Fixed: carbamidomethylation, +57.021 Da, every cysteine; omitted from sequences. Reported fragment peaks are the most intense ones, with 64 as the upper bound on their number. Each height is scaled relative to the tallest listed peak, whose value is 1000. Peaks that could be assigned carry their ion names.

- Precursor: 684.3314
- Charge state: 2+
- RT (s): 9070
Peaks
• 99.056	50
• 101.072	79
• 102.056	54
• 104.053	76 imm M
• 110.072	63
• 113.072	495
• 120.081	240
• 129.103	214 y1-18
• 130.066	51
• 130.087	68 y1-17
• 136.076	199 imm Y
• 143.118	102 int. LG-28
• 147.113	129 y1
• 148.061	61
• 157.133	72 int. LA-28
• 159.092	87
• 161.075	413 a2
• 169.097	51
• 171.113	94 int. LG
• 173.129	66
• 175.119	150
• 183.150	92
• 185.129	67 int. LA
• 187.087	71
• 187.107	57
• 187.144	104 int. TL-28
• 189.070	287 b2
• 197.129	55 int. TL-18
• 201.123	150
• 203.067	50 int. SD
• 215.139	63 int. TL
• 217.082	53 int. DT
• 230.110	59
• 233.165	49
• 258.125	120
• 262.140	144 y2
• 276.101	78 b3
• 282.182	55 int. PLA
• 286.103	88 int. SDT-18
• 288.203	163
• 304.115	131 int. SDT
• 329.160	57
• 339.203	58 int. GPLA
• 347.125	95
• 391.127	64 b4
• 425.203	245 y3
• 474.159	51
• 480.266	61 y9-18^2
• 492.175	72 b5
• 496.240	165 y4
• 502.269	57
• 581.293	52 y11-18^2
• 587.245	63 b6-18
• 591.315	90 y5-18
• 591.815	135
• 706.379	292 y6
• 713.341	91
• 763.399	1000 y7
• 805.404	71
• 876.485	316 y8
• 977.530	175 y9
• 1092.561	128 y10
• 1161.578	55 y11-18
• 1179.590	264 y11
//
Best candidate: GMSDTLGPLAYDK, probability 0.99
Mods: none
Molecular formula: C59H94N14O21S
Backbone bonds with an ion: 10 of 12
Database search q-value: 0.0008
Observed mass: 1366.648 Da
Order not shown by the fragments: G1-M2, P8-L9

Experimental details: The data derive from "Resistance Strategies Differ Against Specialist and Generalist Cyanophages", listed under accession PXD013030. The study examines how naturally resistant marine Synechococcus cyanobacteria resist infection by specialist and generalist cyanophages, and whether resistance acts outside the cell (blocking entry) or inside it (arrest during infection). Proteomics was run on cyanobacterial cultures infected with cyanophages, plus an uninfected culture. Conditions of this sample: organism: Synechococcus; treatment: cyanophage infection. Proteins were digested with trypsin. These are HCD spectra acquired on Q Exactive.